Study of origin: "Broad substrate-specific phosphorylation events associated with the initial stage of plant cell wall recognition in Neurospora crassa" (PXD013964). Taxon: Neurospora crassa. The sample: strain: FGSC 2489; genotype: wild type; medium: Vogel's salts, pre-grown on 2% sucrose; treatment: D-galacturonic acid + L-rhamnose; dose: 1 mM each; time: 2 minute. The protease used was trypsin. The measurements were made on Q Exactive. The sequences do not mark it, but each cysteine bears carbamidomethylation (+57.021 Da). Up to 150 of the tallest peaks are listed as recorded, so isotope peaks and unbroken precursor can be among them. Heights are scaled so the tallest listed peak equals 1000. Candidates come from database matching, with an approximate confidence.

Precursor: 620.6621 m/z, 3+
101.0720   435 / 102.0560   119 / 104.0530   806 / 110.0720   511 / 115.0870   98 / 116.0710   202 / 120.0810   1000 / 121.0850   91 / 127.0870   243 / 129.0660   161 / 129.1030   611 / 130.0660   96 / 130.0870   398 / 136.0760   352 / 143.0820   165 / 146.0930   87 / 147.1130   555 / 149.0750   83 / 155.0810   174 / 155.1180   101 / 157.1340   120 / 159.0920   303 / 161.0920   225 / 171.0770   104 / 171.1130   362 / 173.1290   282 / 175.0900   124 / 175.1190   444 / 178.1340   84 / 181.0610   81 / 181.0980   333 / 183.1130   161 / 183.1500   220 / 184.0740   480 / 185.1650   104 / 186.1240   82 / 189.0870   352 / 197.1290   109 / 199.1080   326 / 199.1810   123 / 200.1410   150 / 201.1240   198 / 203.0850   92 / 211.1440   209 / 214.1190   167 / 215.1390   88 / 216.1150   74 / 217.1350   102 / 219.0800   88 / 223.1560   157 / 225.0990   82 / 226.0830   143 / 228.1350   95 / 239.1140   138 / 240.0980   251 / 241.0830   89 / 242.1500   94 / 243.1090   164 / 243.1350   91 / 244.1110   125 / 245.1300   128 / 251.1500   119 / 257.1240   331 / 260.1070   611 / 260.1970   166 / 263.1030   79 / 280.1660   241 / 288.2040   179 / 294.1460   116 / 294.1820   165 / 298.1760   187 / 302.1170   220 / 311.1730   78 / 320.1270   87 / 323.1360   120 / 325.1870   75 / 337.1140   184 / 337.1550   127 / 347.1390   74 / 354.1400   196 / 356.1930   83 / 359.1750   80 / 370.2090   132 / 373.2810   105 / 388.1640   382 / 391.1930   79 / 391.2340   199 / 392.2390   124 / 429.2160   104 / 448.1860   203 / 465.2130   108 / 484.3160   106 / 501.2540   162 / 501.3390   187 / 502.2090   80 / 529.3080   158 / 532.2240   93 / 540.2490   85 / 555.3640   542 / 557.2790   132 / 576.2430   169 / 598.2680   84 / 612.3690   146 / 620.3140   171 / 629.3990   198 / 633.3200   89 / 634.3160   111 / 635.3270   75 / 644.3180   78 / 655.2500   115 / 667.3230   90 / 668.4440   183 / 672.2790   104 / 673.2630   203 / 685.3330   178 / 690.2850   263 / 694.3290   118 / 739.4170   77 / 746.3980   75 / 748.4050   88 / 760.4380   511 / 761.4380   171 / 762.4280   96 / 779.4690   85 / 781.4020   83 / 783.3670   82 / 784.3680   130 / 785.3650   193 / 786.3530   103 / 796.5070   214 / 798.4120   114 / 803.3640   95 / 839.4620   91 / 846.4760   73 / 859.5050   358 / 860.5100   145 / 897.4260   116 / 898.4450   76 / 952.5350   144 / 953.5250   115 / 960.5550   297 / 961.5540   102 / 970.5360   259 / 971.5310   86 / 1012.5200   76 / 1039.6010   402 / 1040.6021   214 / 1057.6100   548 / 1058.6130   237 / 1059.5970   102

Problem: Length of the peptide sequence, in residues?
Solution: Residue count: 16.

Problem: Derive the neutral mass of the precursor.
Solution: 1858.964 Da, calculated as (m/z − 1.00728) × 3.

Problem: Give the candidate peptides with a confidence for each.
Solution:
#1 TSMQQNIPTVMQQLLK [0.99]

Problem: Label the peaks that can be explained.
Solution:
147.1130  y(1)
260.1970  y(2)
373.2810  y(3)
501.3390  y(4)
629.3990  y(5)
760.4380  y(6)
859.5050  y(7)
960.5550  y(8)
1057.6100  y(9)
529.3080  y(9)^2+
189.0870  b(2)
320.1270  b(3)
448.1860  b(4)
576.2430  b(5)
690.2850  b(6)
803.3640  b(7)
129.1030  y(1)-H2O
130.0870  y(1)-NH3
484.3160  y(4)-NH3
612.3690  y(5)-NH3
1039.6010  y(9)-H2O
171.0770  b(2)-H2O
302.1170  b(3)-H2O
672.2790  b(6)-H2O
673.2630  b(6)-NH3
785.3650  b(7)-H2O
161.0920  a(2)
280.1660  internal-PTV-H2O
298.1760  internal-PTV
325.1870  internal-NIP
347.1390  internal-SMQ
356.1930  internal-QNI
359.1750  internal-VMQ
370.2090  internal-QQL
388.1640  internal-MQQ
429.2160  internal-PTVM
502.2090  internal-MQQN
557.2790  internal-PTVMQ
685.3330  internal-PTVMQQ
101.0720  Imm-Q
104.0530  Imm-M
761.4380  y(6) isotope
860.5100  y(7) isotope
961.5540  y(8) isotope
1040.6021  y(9)-H2O isotope
1058.6130  y(9) isotope

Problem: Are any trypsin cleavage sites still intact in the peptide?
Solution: Missed cleavages: none.

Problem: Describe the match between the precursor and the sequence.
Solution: That is an error of 0.0 ppm, since the calculated m/z is 620.6621.

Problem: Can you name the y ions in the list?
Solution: y1, y2, y3, y4, y5, y6, y7, y8 and y9.

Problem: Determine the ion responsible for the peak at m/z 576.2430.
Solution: m/z 576.2430 is b(5): the first 5 residues (TSMQQ), charge 1+.